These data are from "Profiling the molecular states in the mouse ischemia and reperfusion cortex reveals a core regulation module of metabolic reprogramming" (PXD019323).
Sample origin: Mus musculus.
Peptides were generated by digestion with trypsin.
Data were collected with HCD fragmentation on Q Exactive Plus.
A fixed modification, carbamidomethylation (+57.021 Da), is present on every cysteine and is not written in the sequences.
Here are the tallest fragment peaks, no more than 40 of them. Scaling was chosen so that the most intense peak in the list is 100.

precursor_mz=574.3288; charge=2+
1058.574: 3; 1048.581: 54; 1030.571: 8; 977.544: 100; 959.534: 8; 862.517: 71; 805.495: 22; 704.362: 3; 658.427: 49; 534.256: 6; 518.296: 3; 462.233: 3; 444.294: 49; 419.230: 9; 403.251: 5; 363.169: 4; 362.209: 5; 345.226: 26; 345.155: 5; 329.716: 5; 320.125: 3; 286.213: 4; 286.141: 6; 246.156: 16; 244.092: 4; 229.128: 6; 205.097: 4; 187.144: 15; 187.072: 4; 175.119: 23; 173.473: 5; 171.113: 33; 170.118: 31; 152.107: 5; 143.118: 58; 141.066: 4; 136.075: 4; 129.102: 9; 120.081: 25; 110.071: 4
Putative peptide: VADGFK[+86.0368]VVAR (confidence 0.90)
Mods: hydroxyisobutyrylation on K6
Monoisotopic mass: 1146.6397 Da
Mass error: +2.9 ppm
Matched intensity: 86%
Bond coverage: 9 of 9
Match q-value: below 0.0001
Protein's organism: Mus musculus
Order taken from the database: none
Annotation:
- 120.081: imm(F)
- 143.118: a2
- 171.113: b2
- 175.119: y1
- 187.072: internal AD
- 205.097: internal GF
- 229.128: y2-NH3
- 244.092: internal ADG
- 246.156: y2
- 286.141: b3
- 320.125: internal DGF
- 329.716: y5++
- 345.226: y3
- 362.209: internal FK[+86.0368]
- 403.251: y6++
- 419.230: internal GFK[+86.0368]
- 444.294: y4
- 518.296: internal GFK[+86.0368]V
- 534.256: internal DGFK[+86.0368]
- 658.427: y5
- 704.362: b6
- 805.495: y6
- 862.517: y7
- 959.534: y8-H2O
- 977.544: y8
- 1030.571: y9-H2O
- 1048.581: y9